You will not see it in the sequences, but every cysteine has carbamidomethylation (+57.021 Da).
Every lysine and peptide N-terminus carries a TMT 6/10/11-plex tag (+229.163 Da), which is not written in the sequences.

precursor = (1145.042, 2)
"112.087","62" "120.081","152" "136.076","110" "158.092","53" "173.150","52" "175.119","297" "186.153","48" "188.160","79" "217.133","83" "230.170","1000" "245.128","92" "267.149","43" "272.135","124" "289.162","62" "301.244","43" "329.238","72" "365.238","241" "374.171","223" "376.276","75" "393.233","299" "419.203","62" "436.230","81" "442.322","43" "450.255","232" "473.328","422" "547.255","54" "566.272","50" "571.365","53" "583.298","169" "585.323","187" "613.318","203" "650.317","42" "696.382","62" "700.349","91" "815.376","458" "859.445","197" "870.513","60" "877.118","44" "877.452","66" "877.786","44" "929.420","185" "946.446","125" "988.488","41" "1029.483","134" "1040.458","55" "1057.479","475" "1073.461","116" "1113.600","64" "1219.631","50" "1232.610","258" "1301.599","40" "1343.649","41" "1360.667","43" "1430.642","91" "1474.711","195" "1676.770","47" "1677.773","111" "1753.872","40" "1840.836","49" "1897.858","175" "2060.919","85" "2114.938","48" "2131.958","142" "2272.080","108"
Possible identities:
- YGYSDNQPFEYIFFNR, probability 0.99
Mods: only the fixed ones
Formula: C106[13C]4H146N23[15N]O30
Monoisotopic mass: 2288.0741 Da
Share of listed intensity explained: 73%
Observed mass: 2288.069 Da
Peak assignments: 230.170 [whole tag]; 1057.479 [b7]; 815.376 [b5]; 393.233 [b1]; 175.119 [y1]; 1232.610 [y9]; 365.238 [a1]; 450.255 [b2]; 374.171 [int PFE]; 613.318 [b3]; 859.445 [y6]; 1474.711 [y11]; 585.323 [a3]; 929.420 [b6]; 583.298 [y4]; 120.081 [Imm-F]; 1029.483 [a7]; 272.135 [y2-17]; 136.076 [Imm-Y]; 245.128 [int PF]; 1430.642 [b10]; 700.349 [b4]; 217.133 [int PF-28]; 436.230 [y3]; 289.162 [y2]; 419.203 [y3-17]; 696.382 [y5]; 112.087 [Imm-R-17]; 1040.458 [b7-17]; 158.092 [y1-17]; 566.272 [y4-17]; 1676.770 [y13]; 1360.667 [y10]; 650.317 [int PFEYI]; 1343.649 [y10-17]; 988.488 [y7]; 1301.599 [b9]

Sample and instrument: Sample organism: Staphylococcus aureus. The sample: tmt mix: ticagrelor doses and temperatures (2D thermal proteome profiling). The sample was digested using trypsin. The instrument was Q Exactive.